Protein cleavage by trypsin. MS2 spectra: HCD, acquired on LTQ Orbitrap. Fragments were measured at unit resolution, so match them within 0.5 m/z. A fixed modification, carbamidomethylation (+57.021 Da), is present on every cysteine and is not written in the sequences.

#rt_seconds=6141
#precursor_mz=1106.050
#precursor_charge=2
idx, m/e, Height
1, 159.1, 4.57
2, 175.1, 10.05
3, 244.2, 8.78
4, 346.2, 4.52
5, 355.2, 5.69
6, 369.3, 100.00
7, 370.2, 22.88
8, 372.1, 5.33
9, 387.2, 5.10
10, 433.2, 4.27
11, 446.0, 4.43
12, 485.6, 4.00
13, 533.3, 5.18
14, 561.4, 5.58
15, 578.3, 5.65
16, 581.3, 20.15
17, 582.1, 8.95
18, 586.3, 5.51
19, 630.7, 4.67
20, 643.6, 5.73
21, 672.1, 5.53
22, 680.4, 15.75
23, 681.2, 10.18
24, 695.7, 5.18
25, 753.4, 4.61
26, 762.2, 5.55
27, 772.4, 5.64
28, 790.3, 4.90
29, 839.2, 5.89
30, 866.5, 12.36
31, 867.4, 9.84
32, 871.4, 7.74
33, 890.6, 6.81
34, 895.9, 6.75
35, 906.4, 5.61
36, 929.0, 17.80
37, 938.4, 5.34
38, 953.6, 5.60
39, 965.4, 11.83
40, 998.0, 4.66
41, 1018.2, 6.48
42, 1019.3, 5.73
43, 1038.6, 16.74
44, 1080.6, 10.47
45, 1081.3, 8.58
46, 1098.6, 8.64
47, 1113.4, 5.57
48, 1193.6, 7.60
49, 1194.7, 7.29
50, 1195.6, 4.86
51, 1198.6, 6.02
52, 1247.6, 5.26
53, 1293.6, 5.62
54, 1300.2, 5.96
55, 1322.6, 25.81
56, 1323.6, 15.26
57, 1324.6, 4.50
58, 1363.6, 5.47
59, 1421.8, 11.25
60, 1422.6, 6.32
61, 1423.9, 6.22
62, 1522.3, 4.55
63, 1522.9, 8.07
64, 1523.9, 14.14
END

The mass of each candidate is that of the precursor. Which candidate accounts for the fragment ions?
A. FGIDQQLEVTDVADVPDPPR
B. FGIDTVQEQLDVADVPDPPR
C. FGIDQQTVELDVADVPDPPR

Selected: C, FGIDQQTVELDVADVPDPPR. How many b and y ions does each candidate match? 11 for A, 13 for B and 16 for C.

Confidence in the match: secure, 99%
Fragment ions:
y1: 175.1
y3: 369.3
y5: 581.3
y6: 680.4
y8: 866.5
y9: 965.4
y10: 1080.6
y11: 1193.6
y12: 1322.6
y13: 1421.8
y14: 1522.9
b4: 433.2
b5: 561.4
b7: 790.3
b7-H2O: 772.4
b8-H2O: 871.4
a5: 533.3
y3 13C: 370.2
y5 13C: 582.1
y12 13C: 1323.6
y13 13C: 1422.6